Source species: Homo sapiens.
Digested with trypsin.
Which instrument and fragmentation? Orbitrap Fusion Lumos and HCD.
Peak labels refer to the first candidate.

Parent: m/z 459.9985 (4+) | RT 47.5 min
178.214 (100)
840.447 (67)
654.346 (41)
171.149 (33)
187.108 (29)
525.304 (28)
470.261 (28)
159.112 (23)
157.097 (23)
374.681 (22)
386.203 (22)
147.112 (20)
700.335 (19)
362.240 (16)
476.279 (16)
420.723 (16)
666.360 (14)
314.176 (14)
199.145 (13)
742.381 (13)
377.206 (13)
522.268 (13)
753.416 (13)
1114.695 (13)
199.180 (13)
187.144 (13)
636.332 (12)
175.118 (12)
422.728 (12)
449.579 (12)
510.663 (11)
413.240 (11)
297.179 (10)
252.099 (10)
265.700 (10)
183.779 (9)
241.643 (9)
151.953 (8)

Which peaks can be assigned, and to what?
147.112: y1+ +K; 362.240: y3+ +SK; 525.304: y4+ +Y; 654.346: y5+ +E; 753.416: y6+ +V; 377.206: y6++; 840.447: y7+ +S; 420.723: y7++; 470.261: y8++ +V; 700.335: b6+; 636.332: y5-H2O+; 157.097: a2+; 413.240: internal DVVV

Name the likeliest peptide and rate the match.
SPGTK[+114.0429]DVVVSVEYSKK
Assignment confidence: firm, 99%
Lower-ranked matches: none in contention

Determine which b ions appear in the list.
b6.

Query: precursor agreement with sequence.
The mass error is +1.1 ppm, as the calculated m/z is 459.9980.

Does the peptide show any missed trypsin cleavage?
Uncut after K15; total 1.